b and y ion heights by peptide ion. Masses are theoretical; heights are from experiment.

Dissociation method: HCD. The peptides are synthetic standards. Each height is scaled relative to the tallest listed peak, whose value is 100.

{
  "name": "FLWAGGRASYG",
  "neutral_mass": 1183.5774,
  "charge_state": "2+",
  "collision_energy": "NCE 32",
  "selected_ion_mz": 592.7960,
  "peakList": {"239.103": [4.0, "y2"], "261.160": [16.0, "b2"], "447.239": [8.0, "b3"], "462.720": [4.0, "y9^2"], "518.276": [5.0, "b4"], "610.294": [7.0, "y6"], "667.316": [76.0, "y7"], "738.353": [97.0, "y8"], "924.432": [100.0, "y9"], "946.489": [4.0, "b9"], "1037.516": [5.0, "y10"]}
}

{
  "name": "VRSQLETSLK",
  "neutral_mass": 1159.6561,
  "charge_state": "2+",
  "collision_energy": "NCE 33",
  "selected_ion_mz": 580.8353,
  "peakList": {"147.113": [100.0, "y1"], "256.177": [9.0, "b2"], "260.197": [38.0, "y2"], "292.679": [4.0, "b5^2"], "343.209": [9.0, "b3"], "347.229": [23.0, "y3"], "357.201": [13.0, "b6^2"], "407.725": [7.0, "b7^2"], "448.277": [31.0, "y4"], "451.241": [3.0, "b8^2"], "471.267": [19.0, "b4"], "531.301": [3.0, "y9^2"], "577.319": [8.0, "y5"], "584.352": [37.0, "b5"], "690.403": [5.0, "y6"], "713.394": [73.0, "b6"], "814.442": [31.0, "b7"], "818.462": [4.0, "y7"], "901.474": [96.0, "b8"], "905.494": [15.0, "y8"], "1014.558": [46.0, "b9"]}
}

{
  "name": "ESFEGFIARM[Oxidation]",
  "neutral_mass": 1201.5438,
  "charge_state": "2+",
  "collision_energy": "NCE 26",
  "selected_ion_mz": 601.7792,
  "peakList": {"166.053": [7.0, "y1"], "217.082": [9.0, "b2"], "322.154": [14.0, "y2"], "364.150": [7.0, "b3"], "393.191": [48.0, "y3"], "420.208": [3.0, "y7^2"], "493.193": [8.0, "b4"], "493.742": [17.0, "y8^2"], "506.276": [49.0, "y4"], "537.258": [2.0, "y9^2"], "550.214": [4.0, "b5"], "653.344": [24.0, "y5"], "697.283": [4.0, "b6"], "710.365": [100.0, "y6"], "810.367": [2.0, "b7"], "839.408": [37.0, "y7"], "986.476": [15.0, "y8"], "1037.505": [4.0, "b9"], "1073.508": [2.0, "y9"]}
}

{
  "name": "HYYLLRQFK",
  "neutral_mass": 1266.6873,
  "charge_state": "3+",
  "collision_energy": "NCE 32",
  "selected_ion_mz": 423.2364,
  "peakList": {"147.113": [41.2, "y1"], "289.674": [2.1, "y4^2"], "294.181": [12.4, "y2"], "301.130": [100.0, "b2"], "346.216": [3.1, "y5^2"], "402.758": [14.4, "y6^2"], "422.240": [5.2, "y3"], "423.735": [60.8, "b6^2"], "464.193": [50.5, "b3"], "484.290": [42.3, "y7^2"], "487.764": [51.6, "b7^2"], "565.821": [44.3, "y8^2"], "577.277": [24.7, "b4"], "690.361": [4.1, "b5"], "691.425": [48.5, "y5"], "804.509": [54.6, "y6"], "846.462": [5.2, "b6"], "967.572": [17.5, "y7"], "974.521": [4.1, "b7"]}
}

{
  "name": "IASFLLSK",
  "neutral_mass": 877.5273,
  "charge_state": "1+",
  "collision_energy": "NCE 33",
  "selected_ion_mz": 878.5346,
  "peakList": {"147.113": [9.0, "y1"], "185.128": [13.0, "b2"], "234.145": [36.0, "y2"], "272.160": [26.0, "b3"], "347.229": [60.0, "y3"], "419.229": [100.0, "b4"], "460.313": [37.0, "y4"], "532.313": [73.0, "b5"], "607.381": [17.0, "y5"], "645.397": [8.0, "b6"], "694.413": [25.0, "y6"], "732.429": [4.0, "b7"], "765.451": [10.0, "y7"]}
}

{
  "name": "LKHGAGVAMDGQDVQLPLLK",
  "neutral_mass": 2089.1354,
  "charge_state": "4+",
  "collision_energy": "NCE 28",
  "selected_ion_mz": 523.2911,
  "peakList": {"147.113": [8.0, "y1"], "235.670": [5.0, "y4^2"], "242.186": [7.0, "b2"], "260.197": [8.0, "y2"], "332.200": [2.0, "b7^2"], "356.242": [1.0, "y6^2"], "367.719": [8.0, "b8^2"], "373.281": [2.0, "y3"], "427.540": [3.0, "b13^3"], "433.239": [9.0, "b9^2"], "470.334": [49.0, "y4"], "490.753": [26.0, "b10^2"], "507.304": [1.0, "b5"], "519.263": [12.0, "b11^2"], "583.293": [18.0, "b12^2"], "583.418": [27.0, "y5"], "640.806": [100.0, "b13^2"], "663.394": [8.0, "b7"], "690.340": [12.0, "b14^2"], "711.476": [52.0, "y6"], "734.431": [8.0, "b8"], "754.370": [11.0, "b15^2"], "810.545": [7.0, "y7"], "810.912": [5.0, "b16^2"], "865.471": [6.0, "b9"], "925.572": [9.0, "y8"], "980.498": [3.0, "b10"]}
}

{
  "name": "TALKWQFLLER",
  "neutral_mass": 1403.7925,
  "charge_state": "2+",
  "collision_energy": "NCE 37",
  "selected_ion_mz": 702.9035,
  "peakList": {"173.092": [33.0, "b2"], "175.119": [23.0, "y1"], "286.176": [4.0, "b3"], "304.162": [4.0, "y2"], "417.246": [7.0, "y3"], "530.330": [7.0, "y4"], "560.319": [9.0, "y8^2"], "600.350": [5.0, "b5"], "616.861": [2.0, "y9^2"], "677.398": [24.0, "y5"], "805.457": [40.0, "y6"], "991.536": [100.0, "y7"], "1119.631": [26.0, "y8"], "1232.715": [8.0, "y9"]}
}

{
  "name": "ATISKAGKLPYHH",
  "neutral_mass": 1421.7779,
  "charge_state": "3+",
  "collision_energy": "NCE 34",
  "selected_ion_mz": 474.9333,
  "peakList": {"156.077": [100.0, "y1"], "173.092": [30.0, "b2"], "277.130": [39.0, "y4^2"], "286.176": [1.0, "b3"], "293.136": [24.0, "y2"], "333.672": [4.0, "y5^2"], "373.208": [4.0, "b4"], "426.230": [2.0, "y7^2"], "435.774": [3.0, "b9^2"], "456.199": [12.0, "y3"], "461.748": [6.0, "y8^2"], "501.303": [6.0, "b5"], "525.796": [12.0, "y9^2"], "553.252": [76.0, "y4"], "569.312": [38.0, "y10^2"], "572.340": [6.0, "b6"], "625.854": [18.0, "y11^2"], "629.362": [3.0, "b7"], "634.362": [2.0, "b12^2"], "666.336": [12.0, "y5"], "676.378": [6.0, "y12^2"], "757.457": [4.0, "b8"], "794.431": [2.0, "y6"], "851.452": [12.0, "y7"], "870.541": [2.0, "b9"], "922.489": [16.0, "y8"], "1050.584": [2.0, "y9"], "1137.616": [2.0, "y10"]}
}